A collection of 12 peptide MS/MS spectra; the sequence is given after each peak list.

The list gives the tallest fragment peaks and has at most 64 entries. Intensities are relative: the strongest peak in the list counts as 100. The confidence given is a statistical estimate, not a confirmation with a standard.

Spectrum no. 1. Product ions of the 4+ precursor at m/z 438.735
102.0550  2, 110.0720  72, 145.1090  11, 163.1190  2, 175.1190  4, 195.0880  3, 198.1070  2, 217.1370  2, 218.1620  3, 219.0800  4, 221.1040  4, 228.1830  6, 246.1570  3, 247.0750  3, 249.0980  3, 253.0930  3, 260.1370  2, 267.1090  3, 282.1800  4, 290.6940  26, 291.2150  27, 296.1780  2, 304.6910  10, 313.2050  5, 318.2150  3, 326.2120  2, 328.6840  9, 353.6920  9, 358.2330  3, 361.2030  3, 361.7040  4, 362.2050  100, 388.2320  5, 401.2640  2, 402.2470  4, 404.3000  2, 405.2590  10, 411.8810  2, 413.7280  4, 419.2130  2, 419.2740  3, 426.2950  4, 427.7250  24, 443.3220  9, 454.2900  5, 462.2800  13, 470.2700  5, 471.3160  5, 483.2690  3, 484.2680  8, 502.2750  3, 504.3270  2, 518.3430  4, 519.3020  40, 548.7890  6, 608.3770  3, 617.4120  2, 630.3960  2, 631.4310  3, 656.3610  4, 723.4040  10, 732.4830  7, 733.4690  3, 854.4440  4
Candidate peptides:
1. (itraq4)-RGIHDMLEHGGNK(itraq4) (secure, 99%)
Chemical formula: C68[13C]6H122N24[15N]2O21S; Backbone bonds with an ion: 11 of 12
Assignments:
  291.22 y(1)
  405.26 y(2)
  462.28 y(3)
  519.30 y(4)
  656.36 y(5)
  328.68 y(5) 2+
  358.23 b(2)
  471.32 b(3)
  608.38 b(4)
  304.69 b(4) 2+
  723.40 b(5)
  362.21 b(5) 2+
  854.44 b(6)
  427.73 b(6) 2+
  484.27 b(7) 2+
  548.79 b(8) 2+
  411.88 b(9) 3+
  388.23 y(2)-NH3
  502.28 y(4)-NH3
  454.29 b(3)-NH3
  296.18 b(4)-NH3 2+
  353.69 b(5)-NH3 2+
  419.21 b(6)-NH3 2+
  443.32 a(3)
  195.09 internal HG
  219.08 internal DM-CO
  247.08 internal DM
  249.10 internal EH-H2O
  253.09 internal HD
  267.11 internal EH
  102.06 imm(E)
  110.07 imm(H)
  145.11 cleaved tag

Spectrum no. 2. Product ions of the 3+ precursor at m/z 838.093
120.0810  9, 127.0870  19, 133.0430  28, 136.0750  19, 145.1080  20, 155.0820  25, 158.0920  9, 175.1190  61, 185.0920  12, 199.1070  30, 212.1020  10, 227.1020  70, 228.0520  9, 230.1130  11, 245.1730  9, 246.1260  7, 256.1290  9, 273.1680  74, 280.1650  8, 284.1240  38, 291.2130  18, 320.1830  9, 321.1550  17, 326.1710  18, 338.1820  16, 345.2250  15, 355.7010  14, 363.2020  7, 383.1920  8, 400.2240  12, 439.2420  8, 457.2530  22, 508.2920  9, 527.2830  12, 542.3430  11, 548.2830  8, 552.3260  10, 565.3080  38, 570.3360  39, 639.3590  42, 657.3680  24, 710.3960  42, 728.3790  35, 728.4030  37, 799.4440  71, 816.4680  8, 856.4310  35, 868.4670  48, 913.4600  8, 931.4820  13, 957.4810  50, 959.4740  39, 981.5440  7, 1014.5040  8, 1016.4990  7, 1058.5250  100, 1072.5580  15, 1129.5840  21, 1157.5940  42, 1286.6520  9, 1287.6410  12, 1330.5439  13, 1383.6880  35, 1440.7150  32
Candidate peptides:
1. (itraq4)-QPSLSAAC(cam)LGPEVTTQYGGLYR (secure, 99%)
Chemical formula: C107[13C]3H174N29[15N]O35S; Backbone bonds with an ion: 19 of 21
Assignments:
  175.12 y(1)
  338.18 y(2)
  508.29 y(4)
  565.31 y(5)
  728.38 y(6)
  856.43 y(7)
  957.48 y(8)
  1058.53 y(9)
  1157.59 y(10)
  1286.65 y(11)
  1383.69 y(12)
  1440.72 y(13)
  273.17 b(1)
  457.25 b(3)
  570.34 b(4)
  657.37 b(5)
  728.40 b(6)
  799.44 b(7)
  959.47 b(8)
  1072.56 b(9)
  1129.58 b(10)
  158.09 y(1)-NH3
  321.16 y(2)-NH3
  548.28 y(5)-NH3
  439.24 b(3)-H2O
  552.33 b(4)-H2O
  639.36 b(5)-H2O
  710.40 b(6)-H2O
  245.17 a(1)
  542.34 a(4)
  931.48 a(8)
  127.09 internal GP-CO
  155.08 internal GP
  185.09 internal PS
  199.11 internal PE-CO
  212.10 internal TQ-H2O
  227.10 internal PE
  230.11 internal TQ
  284.12 internal GPE
  326.17 internal PEV
  383.19 internal GPEV
  527.28 internal PSLSAA
  133.04 imm(C(cam))
  136.08 imm(Y)
  145.11 cleaved tag

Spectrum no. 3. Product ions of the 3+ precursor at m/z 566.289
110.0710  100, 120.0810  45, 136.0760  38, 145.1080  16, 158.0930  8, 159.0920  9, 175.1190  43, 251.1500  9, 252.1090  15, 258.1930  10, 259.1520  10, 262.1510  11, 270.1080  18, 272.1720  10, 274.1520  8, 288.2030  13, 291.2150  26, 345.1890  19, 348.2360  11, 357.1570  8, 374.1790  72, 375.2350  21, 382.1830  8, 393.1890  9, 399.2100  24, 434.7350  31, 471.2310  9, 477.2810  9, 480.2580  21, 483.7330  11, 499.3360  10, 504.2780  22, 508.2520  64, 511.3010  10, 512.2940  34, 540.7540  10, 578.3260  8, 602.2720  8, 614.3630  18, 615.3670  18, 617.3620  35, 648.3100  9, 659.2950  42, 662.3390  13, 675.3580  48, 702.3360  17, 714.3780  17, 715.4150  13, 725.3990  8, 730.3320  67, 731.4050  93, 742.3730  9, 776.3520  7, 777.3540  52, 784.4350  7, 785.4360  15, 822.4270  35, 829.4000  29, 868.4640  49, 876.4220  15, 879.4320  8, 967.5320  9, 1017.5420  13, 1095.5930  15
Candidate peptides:
1. (itraq4)-NDPMGAVHNIESLR (secure, 99%)
Chemical formula: C68[13C]3H117N22[15N]O23S; Backbone bonds with an ion: 13 of 13
Assignments:
  175.12 y(1)
  288.20 y(2)
  375.24 y(3)
  504.28 y(4)
  617.36 y(5)
  731.41 y(6)
  868.46 y(7)
  434.74 y(7) 2+
  967.53 y(8)
  1095.59 y(10)
  662.34 y(12) 2+
  259.15 b(1)
  374.18 b(2)
  471.23 b(3)
  602.27 b(4)
  659.30 b(5)
  730.33 b(6)
  829.40 b(7)
  483.73 b(8) 2+
  540.75 b(9) 2+
  158.09 y(1)-NH3
  714.38 y(6)-NH3
  357.16 b(2)-NH3
  702.34 a(6)
  252.11 internal HN
  110.07 imm(H)
  145.11 cleaved tag

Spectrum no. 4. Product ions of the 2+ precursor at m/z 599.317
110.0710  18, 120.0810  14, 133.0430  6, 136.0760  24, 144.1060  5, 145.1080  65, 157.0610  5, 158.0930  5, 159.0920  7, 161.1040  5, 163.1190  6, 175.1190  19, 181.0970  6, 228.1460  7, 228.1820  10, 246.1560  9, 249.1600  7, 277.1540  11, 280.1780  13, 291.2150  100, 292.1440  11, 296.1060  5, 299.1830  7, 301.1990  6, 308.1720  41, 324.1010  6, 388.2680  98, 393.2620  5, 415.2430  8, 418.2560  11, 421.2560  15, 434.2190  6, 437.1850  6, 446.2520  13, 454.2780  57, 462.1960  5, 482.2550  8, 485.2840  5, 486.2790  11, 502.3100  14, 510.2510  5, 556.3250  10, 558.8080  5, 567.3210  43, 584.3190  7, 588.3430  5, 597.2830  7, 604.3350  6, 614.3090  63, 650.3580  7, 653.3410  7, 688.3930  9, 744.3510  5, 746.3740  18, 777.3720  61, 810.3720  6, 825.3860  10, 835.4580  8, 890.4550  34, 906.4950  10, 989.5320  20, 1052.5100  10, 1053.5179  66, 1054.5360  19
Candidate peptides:
1. (itraq4)-M(ox)AFWNPK(itraq4) (secure, 99%)
Chemical formula: C51[13C]6H84N12[15N]2O12S; Backbone bonds with an ion: 6 of 6
Assignments:
  291.22 y(1)
  388.27 y(2)
  502.31 y(3)
  688.39 y(4)
  835.46 y(5)
  906.50 y(6)
  292.14 b(1)
  510.25 b(3)
  810.37 b(5)
  485.28 y(3)-NH3
  299.18 b(2)-CH4SO
  446.25 b(3)-CH4SO
  746.37 b(5)-CH4SO
  482.26 a(3)
  567.32 parent-CH4SO 2+
  120.08 imm(F)
  159.09 imm(W)
  145.11 cleaved tag

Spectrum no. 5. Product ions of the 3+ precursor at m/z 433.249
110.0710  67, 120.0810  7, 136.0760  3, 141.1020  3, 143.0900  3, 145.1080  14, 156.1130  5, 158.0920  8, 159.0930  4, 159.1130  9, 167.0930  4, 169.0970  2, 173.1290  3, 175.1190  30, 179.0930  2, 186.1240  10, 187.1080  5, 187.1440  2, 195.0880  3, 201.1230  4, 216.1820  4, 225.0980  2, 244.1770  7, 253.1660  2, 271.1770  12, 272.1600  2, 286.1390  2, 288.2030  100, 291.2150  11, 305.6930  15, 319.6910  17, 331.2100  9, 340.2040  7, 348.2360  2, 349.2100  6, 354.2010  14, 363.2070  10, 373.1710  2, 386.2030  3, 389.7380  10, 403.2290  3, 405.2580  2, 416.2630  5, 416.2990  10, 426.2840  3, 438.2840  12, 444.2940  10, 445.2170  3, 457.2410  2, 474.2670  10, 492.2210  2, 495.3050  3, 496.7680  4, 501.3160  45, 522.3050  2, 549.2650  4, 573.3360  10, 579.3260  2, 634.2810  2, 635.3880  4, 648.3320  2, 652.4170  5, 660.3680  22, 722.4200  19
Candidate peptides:
1. (itraq4)-VSLGHSVADLR (secure, 99%)
Chemical formula: C53[13C]3H96N17[15N]O17; Backbone bonds with an ion: 10 of 10
Assignments:
  175.12 y(1)
  288.20 y(2)
  403.23 y(3)
  474.27 y(4)
  573.34 y(5)
  660.37 y(6)
  244.18 b(1)
  331.21 b(2)
  444.29 b(3)
  501.32 b(4)
  319.69 b(5) 2+
  363.21 b(6) 2+
  158.09 y(1)-NH3
  271.18 y(2)-NH3
  386.20 y(3)-NH3
  457.24 y(4)-NH3
  426.28 b(3)-H2O
  354.20 b(6)-H2O 2+
  496.77 b(9)-H2O 2+
  216.18 a(1)
  416.30 a(3)
  159.11 internal SV-CO
  167.09 internal GH-CO
  169.10 internal SV-H2O
  173.13 internal SL-CO
  187.11 internal SV
  195.09 internal GH
  201.12 internal SL
  225.10 internal HS
  286.14 internal VAD
  373.17 internal SVAD
  110.07 imm(H)
  145.11 cleaved tag

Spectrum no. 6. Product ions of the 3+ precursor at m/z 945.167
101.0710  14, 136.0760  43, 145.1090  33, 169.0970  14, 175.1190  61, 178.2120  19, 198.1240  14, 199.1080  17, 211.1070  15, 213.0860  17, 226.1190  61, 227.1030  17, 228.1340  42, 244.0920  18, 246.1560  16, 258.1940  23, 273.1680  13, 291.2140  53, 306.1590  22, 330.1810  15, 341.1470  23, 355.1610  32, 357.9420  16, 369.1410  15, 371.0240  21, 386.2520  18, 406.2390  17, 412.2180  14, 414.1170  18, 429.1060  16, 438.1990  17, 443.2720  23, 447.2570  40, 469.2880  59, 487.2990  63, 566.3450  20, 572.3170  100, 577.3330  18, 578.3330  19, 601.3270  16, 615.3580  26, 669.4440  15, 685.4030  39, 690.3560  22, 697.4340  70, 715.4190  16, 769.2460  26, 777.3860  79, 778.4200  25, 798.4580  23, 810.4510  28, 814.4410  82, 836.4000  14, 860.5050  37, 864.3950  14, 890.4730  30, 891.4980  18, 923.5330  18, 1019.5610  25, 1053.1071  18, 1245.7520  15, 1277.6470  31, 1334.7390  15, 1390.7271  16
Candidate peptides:
1. (itraq4)-QLTPLYPQETQLEEQLYQQALR (secure, 99%)
Chemical formula: C124[13C]3H201N32[15N]O40; Backbone bonds with an ion: 12 of 21
Assignments:
  175.12 y(1)
  615.36 y(5)
  778.42 y(6)
  891.50 y(7)
  1019.56 y(8)
  1277.65 y(10)
  1390.73 y(11)
  273.17 b(1)
  386.25 b(2)
  487.30 b(3)
  697.43 b(5)
  860.51 b(6)
  469.29 b(3)-H2O
  566.35 b(4)-H2O
  669.44 a(5)
  355.16 internal PQE
  101.07 imm(Q)
  136.08 imm(Y)
  145.11 cleaved tag

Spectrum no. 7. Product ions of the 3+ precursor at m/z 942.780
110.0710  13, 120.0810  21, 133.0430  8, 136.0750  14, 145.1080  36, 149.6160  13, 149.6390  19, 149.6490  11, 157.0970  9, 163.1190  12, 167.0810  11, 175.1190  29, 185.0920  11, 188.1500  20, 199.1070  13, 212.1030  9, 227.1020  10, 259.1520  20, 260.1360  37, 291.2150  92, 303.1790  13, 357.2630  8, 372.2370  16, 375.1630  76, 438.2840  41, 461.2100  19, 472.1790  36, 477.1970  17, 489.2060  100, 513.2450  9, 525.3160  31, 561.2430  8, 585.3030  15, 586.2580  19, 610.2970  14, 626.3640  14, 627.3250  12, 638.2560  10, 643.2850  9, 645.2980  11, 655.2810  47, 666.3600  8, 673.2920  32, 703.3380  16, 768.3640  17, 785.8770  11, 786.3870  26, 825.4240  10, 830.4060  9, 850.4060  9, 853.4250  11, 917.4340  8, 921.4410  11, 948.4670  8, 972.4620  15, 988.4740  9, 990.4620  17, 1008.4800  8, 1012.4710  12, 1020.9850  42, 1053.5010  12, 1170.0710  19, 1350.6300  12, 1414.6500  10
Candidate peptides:
1. (itraq4)-DDNPSLPPFERPEAEAMC(cam)TSFK(itraq4) (secure, 99%)
Chemical formula: C117[13C]6H188N30[15N]2O40S2; Backbone bonds with an ion: 16 of 21
Assignments:
  291.22 y(1)
  438.28 y(2)
  525.32 y(3)
  626.36 y(4)
  917.43 y(6)
  988.47 y(7)
  1414.65 y(11)
  785.88 y(12) 2+
  850.41 y(13) 2+
  972.46 y(15) 2+
  260.14 b(1)
  375.16 b(2)
  489.21 b(3)
  586.26 b(4)
  673.29 b(5)
  1020.99 b(17) 2+
  472.18 b(3)-NH3
  655.28 b(5)-H2O
  768.36 b(6)-H2O
  1012.47 b(17)-NH3 2+
  461.21 a(3)
  645.30 a(5)
  157.10 internal PS-CO
  167.08 internal PS-H2O
  185.09 internal PS
  199.11 internal PE-CO
  212.10 internal NP
  227.10 internal PE
  627.33 internal PPFER
  120.08 imm(F)
  133.04 imm(C(cam))
  145.11 cleaved tag

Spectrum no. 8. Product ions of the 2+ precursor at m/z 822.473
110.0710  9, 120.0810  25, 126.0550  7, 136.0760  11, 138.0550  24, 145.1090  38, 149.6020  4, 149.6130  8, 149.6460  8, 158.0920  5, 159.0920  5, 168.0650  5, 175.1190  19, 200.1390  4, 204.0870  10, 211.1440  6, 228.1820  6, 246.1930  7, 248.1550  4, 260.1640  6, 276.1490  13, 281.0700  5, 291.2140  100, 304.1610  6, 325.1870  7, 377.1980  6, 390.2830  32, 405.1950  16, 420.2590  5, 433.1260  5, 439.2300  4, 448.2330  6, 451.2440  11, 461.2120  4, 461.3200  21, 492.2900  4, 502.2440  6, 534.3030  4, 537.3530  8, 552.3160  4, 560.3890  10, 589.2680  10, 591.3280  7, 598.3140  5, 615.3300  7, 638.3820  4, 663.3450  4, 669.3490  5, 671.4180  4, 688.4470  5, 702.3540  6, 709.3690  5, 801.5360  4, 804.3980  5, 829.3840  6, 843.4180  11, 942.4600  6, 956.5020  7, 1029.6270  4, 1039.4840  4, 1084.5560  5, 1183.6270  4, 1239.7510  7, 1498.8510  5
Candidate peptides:
1. (itraq4)-MEPLNNLQVAVK(itraq4) (secure, 99%)
Chemical formula: C67[13C]6H126N18[15N]2O20S; Backbone bonds with an ion: 10 of 11
Assignments:
  291.21 y(1)
  390.28 y(2)
  461.32 y(3)
  560.39 y(4)
  688.45 y(5)
  801.54 y(6)
  1029.63 y(8)
  1239.75 y(10)
  276.15 b(1)
  405.20 b(2)
  502.24 b(3)
  615.33 b(4)
  843.42 b(6)
  956.50 b(7)
  1084.56 b(8)
  1183.63 b(9)
  671.42 y(5)-NH3
  248.16 a(1)
  377.20 a(2)
  211.14 internal PL
  325.19 internal PLN
  439.23 internal PLNN
  552.32 internal PLNNL
  145.11 cleaved tag

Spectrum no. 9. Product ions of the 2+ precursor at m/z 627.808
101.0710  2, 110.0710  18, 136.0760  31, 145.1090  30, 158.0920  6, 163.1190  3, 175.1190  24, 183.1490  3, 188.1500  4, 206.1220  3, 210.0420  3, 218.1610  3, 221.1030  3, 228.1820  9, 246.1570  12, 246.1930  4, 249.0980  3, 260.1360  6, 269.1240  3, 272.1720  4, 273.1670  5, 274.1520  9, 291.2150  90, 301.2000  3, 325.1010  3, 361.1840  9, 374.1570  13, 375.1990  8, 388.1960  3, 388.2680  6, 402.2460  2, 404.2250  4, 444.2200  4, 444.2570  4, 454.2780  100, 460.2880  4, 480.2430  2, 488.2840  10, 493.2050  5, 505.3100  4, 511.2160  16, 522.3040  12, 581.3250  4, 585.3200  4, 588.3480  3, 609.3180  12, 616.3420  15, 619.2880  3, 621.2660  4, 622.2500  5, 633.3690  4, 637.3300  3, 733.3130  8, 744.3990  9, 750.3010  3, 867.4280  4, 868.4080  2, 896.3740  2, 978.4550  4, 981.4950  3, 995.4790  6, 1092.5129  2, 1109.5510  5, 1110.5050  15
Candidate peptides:
1. (itraq4)-DQTEDYALR (secure, 99%)
Chemical formula: C50[13C]3H83N14[15N]O20; Backbone bonds with an ion: 6 of 8
Assignments:
  175.12 y(1)
  522.30 y(4)
  637.33 y(5)
  867.43 y(7)
  995.48 y(8)
  260.14 b(1)
  388.20 b(2)
  733.31 b(5)
  896.37 b(6)
  158.09 y(1)-NH3
  978.46 y(8)-NH3
  101.07 imm(Q)
  136.08 imm(Y)
  145.11 cleaved tag

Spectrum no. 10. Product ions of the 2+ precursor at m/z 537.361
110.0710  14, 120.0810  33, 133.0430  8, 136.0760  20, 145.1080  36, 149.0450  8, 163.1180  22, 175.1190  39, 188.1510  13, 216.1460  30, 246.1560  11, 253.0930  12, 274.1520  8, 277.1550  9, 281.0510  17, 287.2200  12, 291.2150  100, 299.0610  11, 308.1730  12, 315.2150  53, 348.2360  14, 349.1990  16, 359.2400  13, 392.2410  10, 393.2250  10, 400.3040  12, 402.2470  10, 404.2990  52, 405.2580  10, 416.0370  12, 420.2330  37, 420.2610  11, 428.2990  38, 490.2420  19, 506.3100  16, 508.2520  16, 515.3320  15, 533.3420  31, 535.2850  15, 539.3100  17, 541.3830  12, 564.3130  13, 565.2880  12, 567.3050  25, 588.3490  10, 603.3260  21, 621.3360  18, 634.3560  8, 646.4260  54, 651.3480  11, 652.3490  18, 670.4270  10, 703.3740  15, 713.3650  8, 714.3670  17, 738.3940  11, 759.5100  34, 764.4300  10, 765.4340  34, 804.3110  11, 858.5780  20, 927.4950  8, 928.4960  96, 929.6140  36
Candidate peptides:
1. (itraq4)-AVILELK(itraq4) (secure, 99%)
Chemical formula: C45[13C]6H92N10[15N]2O12; Backbone bonds with an ion: 6 of 6
Assignments:
  291.22 y(1)
  404.30 y(2)
  533.34 y(3)
  646.43 y(4)
  759.51 y(5)
  858.58 y(6)
  216.15 b(1)
  315.22 b(2)
  428.30 b(3)
  541.38 b(4)
  670.43 b(5)
  515.33 y(3)-H2O
  188.15 a(1)
  287.22 a(2)
  400.30 a(3)
  145.11 cleaved tag

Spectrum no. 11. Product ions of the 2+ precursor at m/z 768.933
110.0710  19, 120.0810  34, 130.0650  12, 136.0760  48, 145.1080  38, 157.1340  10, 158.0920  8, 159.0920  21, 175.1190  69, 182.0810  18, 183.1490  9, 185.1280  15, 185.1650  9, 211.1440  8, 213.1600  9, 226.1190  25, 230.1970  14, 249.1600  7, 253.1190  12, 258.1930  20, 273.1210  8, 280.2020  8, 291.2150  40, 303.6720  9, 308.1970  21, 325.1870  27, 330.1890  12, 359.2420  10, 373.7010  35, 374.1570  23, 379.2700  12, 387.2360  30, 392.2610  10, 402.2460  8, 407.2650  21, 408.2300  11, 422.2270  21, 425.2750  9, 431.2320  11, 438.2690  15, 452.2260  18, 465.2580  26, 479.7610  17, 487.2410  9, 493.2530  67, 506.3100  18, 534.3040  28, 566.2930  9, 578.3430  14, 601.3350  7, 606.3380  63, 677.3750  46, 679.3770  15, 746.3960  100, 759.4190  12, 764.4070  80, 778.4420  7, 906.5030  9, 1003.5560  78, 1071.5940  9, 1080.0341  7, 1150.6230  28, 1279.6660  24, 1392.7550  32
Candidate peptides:
1. (itraq4)-LEFPQVLYLDR (secure, 99%)
Chemical formula: C70[13C]3H113N16[15N]O19; Backbone bonds with an ion: 8 of 10
Assignments:
  175.12 y(1)
  566.29 y(4)
  679.38 y(5)
  778.44 y(6)
  906.50 y(7)
  1003.56 y(8)
  1150.62 y(9)
  1279.67 y(10)
  258.19 b(1)
  387.24 b(2)
  534.30 b(3)
  759.42 b(5)
  158.09 y(1)-NH3
  273.12 y(2)-NH3
  230.20 a(1)
  359.24 a(2)
  506.31 a(3)
  325.19 internal PQV
  438.27 internal PQVL
  601.34 internal PQVLY
  120.08 imm(F)
  136.08 imm(Y)
  145.11 cleaved tag

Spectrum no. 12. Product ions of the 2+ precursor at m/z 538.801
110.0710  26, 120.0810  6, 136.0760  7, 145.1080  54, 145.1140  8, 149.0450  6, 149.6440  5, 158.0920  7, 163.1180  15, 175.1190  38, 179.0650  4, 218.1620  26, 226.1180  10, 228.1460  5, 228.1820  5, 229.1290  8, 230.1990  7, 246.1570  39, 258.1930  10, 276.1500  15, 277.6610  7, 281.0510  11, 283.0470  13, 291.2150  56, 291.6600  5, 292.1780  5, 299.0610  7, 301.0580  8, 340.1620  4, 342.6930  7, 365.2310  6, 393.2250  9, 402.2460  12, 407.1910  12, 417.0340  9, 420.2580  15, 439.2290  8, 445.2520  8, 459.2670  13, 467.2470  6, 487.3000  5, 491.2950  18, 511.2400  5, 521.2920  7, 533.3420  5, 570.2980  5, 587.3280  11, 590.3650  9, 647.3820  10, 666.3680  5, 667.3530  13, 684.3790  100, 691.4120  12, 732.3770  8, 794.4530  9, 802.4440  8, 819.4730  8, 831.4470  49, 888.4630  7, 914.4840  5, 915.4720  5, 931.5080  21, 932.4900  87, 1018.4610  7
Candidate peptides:
1. (itraq4)-TFPQGGVAR (secure, 99%)
Chemical formula: C45[13C]3H77N14[15N]O13; Backbone bonds with an ion: 8 of 8
Assignments:
  175.12 y(1)
  402.25 y(4)
  459.27 y(5)
  587.33 y(6)
  684.38 y(7)
  342.69 y(7) 2+
  246.16 b(1)
  393.23 b(2)
  732.38 b(6)
  831.45 b(7)
  158.09 y(1)-NH3
  228.15 y(2)-H2O
  229.13 y(2)-NH3
  570.30 y(6)-NH3
  667.35 y(7)-NH3
  218.16 a(1)
  365.23 a(2)
  340.16 internal PQGG
  439.23 internal PQGGV
  120.08 imm(F)
  145.11 cleaved tag

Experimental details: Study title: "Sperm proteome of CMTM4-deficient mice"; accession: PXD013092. Sample from Mus musculus. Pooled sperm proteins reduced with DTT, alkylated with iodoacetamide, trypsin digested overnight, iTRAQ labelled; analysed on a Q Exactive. Digestion: trypsin. The mass spectrometer was Q Exactive.